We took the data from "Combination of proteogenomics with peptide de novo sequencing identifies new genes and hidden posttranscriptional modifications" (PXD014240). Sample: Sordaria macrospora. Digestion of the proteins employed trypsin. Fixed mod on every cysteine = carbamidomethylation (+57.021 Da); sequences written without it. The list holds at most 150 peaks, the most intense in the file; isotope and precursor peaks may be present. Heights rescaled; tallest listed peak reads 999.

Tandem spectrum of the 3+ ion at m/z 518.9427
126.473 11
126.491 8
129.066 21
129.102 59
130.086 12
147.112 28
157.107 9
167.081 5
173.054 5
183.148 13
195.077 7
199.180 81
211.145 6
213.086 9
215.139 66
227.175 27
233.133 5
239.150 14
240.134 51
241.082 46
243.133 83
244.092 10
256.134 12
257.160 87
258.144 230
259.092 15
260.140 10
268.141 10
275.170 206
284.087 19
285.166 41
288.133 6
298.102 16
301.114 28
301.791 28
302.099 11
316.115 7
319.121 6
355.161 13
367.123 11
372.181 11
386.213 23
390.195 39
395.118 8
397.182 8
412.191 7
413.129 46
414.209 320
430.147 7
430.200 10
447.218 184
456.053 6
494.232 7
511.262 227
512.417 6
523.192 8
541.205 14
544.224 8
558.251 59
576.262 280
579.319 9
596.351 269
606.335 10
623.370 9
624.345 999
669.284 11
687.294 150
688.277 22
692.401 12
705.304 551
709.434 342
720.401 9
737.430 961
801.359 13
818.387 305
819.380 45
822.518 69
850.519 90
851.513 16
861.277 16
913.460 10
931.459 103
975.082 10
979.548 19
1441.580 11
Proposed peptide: RQEPLLIEEGDQK
Estimated confidence: confident, 99%
Lower-ranked matches: none close
Modified residues: none
Monoisotopic mass: 1553.8049 Da
Mass error: +0.9 ppm
Explained intensity: 91%
Backbone bonds with an ion: 11 of 12
Protein's organism: Sordaria macrospora
Order not shown by the fragments: R1-Q2
Matched peaks: 624.345 = b5, 737.430 = b6, 705.304 = y6, 709.434 = a6, 414.209 = b3, 818.387 = y7, 576.262 = y5, 596.351 = a5, 258.144 = y2-NH3, 511.262 = b4, 275.170 = y2, 447.218 = y4, 687.294 = y6-H2O, 850.519 = b7, 257.160 = y2-H2O, 243.133 = internal-IE, 199.180 = internal-LL-CO, 822.518 = a7, 215.139 = internal-IE-CO, 558.251 = y5-H2O, 129.102 = y1-H2O, 241.082 = internal-EE-H2O, 285.166 = b2, 390.195 = y3, 301.114 = internal-GDQ, 147.112 = y1, 227.175 = internal-LL, 386.213 = a3, 688.277 = y6-NH3, 979.548 = b8, 284.087 = internal-EGD-H2O, 298.102 = internal-EEG-H2O, 259.092 = internal-EE, 183.148 = internal-PL-CO, 355.161 = internal-QEP, 801.359 = y7-NH3, 130.086 = y1-NH3, 256.134 = b4(2+), 302.099 = internal-EGD, 913.460 = y8-H2O, 268.141 = b2-NH3, 244.092 = internal-DQ, 606.335 = b5-H2O, 720.401 = b6-NH3, 397.182 = b3-NH3, 494.232 = b4-NH3, 316.115 = internal-EEG, 211.145 = internal-PL, 173.054 = internal-GD